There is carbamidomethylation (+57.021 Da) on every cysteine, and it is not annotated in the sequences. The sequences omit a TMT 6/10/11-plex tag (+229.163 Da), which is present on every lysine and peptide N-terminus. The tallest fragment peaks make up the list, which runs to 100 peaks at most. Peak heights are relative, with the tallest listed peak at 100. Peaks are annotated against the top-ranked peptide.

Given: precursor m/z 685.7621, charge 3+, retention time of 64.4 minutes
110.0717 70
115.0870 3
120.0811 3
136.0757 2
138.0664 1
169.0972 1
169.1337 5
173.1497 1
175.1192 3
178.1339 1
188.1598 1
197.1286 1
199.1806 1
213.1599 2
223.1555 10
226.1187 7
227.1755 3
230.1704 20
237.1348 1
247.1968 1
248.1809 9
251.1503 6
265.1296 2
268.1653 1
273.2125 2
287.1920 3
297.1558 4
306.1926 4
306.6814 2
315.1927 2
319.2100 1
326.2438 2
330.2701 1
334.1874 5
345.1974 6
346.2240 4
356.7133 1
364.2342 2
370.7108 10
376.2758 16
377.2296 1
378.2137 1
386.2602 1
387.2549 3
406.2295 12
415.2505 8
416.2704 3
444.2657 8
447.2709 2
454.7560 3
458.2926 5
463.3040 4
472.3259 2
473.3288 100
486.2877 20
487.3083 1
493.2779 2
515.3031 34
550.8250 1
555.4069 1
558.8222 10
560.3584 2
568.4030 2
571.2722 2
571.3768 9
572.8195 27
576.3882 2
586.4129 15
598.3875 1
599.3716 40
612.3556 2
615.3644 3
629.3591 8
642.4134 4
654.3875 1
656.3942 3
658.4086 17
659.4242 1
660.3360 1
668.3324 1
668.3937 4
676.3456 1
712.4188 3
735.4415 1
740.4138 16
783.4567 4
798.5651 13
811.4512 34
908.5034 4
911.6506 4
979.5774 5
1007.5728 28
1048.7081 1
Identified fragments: 110.0717 (imm. H), 169.0972 (int AP), 169.1337 (int PV-CO), 197.1286 (int PV), 199.1806 (int IL-CO), 213.1599 (int LV), 223.1555 (int HI-CO), 226.1187 (int PQ), 227.1755 (int IL), 230.1704 (cleaved tag), 237.1348 (int VH), 251.1503 (int HI), 268.1653 (int VAP), 297.1558 (int APQ), 326.2438 (int ILV), 334.1874 (int PVH), 345.1974 (b1), 364.2342 (int HIL), 376.2758 (y1), 416.2704 (a2), 444.2657 (b2), 447.2709 (int PVHI), 463.3040 (int VHIL), 473.3288 (y2), 487.3083 (a3), 493.2779 (int PQAPV), 515.3031 (b3), 560.3584 (int PVHIL), 568.4030 (y3-H2O), 572.8195 (b9 2+), 586.4129 (y3), 612.3556 (b4), 629.3591 (b10 2+), 659.4242 (int PVHILV), 712.4188 (a5), 735.4415 (b12 2+), 740.4138 (b5), 783.4567 (a6), 798.5651 (y5), 811.4512 (b6), 908.5034 (b7), 911.6506 (y6), 979.5774 (a8), 1007.5728 (b8), 1048.7081 (y7)
Top hit: DVAPQAPVHILVIPK (confidence 0.99)
Elemental formula: C91[13C]8H165N21[15N]2O23
Monoisotopic mass: 2054.2658 Da
Error: -0.6 ppm
Intensity explained: 69%
Backbone bonds with an ion: 13 of 14
Precursor neutral mass: 2054.264 Da

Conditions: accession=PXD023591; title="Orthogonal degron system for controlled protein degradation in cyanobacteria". The origin of the sample is Synechococcus elongatus PCC 7942 = FACHB-805. The sample: strain: PCC 7942; method: TMT labelling, nanoLC-MS/MS Q Exactive HF-X, HCD DDA; mixed conditions: uninduced, 2 h induced, 4 h induced degron system (3 replicates each). The enzyme used for digestion was trypsin.